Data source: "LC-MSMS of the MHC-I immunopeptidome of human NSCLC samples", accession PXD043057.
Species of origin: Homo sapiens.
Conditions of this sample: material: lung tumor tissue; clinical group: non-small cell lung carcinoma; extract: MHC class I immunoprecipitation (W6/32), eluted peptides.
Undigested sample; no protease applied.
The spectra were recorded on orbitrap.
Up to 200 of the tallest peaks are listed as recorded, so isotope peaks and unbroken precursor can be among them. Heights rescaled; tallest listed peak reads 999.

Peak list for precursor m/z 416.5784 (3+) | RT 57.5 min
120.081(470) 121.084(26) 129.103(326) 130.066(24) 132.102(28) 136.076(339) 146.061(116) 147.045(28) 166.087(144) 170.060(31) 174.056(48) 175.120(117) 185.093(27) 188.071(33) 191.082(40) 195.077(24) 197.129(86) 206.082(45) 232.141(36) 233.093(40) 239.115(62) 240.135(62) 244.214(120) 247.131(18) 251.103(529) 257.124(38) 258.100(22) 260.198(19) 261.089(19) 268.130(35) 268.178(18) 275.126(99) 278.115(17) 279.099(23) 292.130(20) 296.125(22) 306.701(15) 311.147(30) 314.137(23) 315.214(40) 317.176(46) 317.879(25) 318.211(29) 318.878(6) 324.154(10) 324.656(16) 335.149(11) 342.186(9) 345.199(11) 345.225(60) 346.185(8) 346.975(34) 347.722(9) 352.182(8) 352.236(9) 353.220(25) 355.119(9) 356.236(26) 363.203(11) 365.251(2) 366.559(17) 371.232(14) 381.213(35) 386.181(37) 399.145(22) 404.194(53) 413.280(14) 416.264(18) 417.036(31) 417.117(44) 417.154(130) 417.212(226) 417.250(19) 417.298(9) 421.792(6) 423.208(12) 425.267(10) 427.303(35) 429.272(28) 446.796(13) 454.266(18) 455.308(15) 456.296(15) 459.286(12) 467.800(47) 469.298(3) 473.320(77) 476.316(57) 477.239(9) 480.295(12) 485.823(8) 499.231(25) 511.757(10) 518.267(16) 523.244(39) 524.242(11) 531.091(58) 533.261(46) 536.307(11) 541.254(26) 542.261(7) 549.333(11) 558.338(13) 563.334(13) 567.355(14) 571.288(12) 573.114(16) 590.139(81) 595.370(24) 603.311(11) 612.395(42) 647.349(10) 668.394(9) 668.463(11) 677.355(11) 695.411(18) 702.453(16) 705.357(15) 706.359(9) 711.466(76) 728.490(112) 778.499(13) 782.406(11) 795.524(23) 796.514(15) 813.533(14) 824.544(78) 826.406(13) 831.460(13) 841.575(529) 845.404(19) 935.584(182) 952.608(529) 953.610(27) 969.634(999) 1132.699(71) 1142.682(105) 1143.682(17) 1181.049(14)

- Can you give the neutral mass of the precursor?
  From (m/z − 1.00728) × 3 we get 1246.713 Da.

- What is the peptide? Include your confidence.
  DYQLVRKLGR [99%]

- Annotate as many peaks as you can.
  Y immonium: 136.08
y1: 175.12
y2: 232.14
a2: 251.10
b2-H2O: 261.09
b2: 279.10
internal-YQ: 292.13
y5-NH3++: 306.70
y5++: 315.21
y3: 345.23
y6-NH3++: 356.24
y4-H2O: 455.31
y4-NH3: 456.30
y4: 473.32
y9-NH3++: 558.34
y5-NH3: 612.40
y6-NH3: 711.47
y6: 728.49
y7-NH3: 824.54
y7: 841.58
y8-NH3: 952.61
y8-NH3 isotope: 953.61
y8: 969.63
y9: 1132.70

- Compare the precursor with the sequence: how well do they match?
  Theoretical m/z = 416.5788, thus error = -1.0 ppm.

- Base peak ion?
  Ion: y8. m/z: 969.634. Corresponds to the last 8 residues (QLVRKLGR), charge 1+.

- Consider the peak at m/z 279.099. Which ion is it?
  The peak at m/z 279.099 is the ion b2, which here means the first 2 residues (DY), charge 1+.

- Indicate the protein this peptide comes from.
  Casein kinase II subunit alpha (CSNK2A1, P68400), residues 38 to 47; it is shared, with other genes numbering 2.